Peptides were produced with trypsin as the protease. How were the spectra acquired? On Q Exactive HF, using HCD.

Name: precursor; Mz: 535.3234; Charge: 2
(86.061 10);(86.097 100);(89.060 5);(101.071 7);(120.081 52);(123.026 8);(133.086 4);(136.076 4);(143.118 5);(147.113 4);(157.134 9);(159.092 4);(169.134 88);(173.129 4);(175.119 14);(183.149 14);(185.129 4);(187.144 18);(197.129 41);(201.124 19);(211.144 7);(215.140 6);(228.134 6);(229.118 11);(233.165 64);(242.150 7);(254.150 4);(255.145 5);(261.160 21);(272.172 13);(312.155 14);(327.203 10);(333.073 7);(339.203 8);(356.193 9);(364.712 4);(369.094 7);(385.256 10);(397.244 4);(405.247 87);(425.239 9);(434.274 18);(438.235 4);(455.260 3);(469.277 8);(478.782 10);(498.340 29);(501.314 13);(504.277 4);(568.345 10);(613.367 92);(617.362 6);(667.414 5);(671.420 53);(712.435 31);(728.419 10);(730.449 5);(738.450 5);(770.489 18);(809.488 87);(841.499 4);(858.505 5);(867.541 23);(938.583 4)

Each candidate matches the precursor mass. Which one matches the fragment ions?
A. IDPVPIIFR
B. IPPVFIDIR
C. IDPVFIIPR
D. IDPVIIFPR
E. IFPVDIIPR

E = IFPVDIIPR. In terms of matched b and y ions, the counts are 4 for A, 4 for B, 7 for C, 5 for D and 10 for E.

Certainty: 99%
Peak identities:
- imm. L/I, 86.097
- imm. F, 120.081
- int PV-CO, 169.134
- y1, 175.119
- int IP-CO, 183.149
- int PV, 197.129
- int DI-CO, 201.124
- int IP, 211.144
- int DI, 229.118
- a2, 233.165
- y2-NH3, 255.145
- b2, 261.160
- y2, 272.172
- int PVD, 312.155
- y3, 385.256
- y7++, 405.247
- int PVDI, 425.239
- y8++, 478.782
- y4, 498.340
- y5, 613.367
- y6, 712.435
- y7, 809.488